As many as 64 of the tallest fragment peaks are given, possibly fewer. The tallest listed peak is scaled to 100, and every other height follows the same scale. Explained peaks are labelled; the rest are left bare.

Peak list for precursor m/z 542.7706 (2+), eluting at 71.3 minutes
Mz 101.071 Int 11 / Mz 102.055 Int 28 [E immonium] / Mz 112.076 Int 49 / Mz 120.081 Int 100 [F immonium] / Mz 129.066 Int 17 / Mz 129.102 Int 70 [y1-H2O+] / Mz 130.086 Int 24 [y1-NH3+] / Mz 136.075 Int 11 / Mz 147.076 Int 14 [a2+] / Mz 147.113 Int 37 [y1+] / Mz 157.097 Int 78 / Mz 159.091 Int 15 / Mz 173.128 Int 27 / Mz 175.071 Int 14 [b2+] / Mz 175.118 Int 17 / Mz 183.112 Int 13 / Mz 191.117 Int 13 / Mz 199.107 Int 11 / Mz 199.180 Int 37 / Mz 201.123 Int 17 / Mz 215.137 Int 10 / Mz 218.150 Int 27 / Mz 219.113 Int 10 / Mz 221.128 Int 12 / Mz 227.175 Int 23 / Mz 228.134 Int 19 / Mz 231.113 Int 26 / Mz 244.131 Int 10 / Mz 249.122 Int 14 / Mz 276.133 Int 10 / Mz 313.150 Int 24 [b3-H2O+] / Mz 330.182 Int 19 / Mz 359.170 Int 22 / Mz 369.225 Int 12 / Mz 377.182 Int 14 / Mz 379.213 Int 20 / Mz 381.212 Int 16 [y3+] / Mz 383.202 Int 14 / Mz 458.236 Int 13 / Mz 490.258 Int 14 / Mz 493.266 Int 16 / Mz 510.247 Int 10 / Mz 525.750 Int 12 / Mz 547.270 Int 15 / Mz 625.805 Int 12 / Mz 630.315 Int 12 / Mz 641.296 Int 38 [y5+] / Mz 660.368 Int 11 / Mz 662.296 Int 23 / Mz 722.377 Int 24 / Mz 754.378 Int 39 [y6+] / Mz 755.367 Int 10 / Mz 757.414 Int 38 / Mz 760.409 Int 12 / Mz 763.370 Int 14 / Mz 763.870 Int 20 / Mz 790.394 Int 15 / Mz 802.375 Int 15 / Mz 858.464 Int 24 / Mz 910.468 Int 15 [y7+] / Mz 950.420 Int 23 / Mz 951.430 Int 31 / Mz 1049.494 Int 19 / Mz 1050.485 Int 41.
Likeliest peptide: SSK(+27.99)IMESFK (very likely, 90%)
Modifications: formylation on K3
Formula: C47H77N11O16S
Calculated monoisotopic mass: 1083.5270 Da
Intensity explained: 29%
Bonds covered: 5 of 8
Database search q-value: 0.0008
Measured neutral mass: 1083.527 Da
Residues whose order the peaks leave open: M5-E6, S7-F8

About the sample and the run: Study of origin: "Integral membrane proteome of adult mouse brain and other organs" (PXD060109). Organism(s): Mus musculus. Sample conditions: genotype: wild type; material: forebrain; extract: integral membrane fraction (carbonate-extracted); time: adult. Proteins were subjected to digestion with trypsin.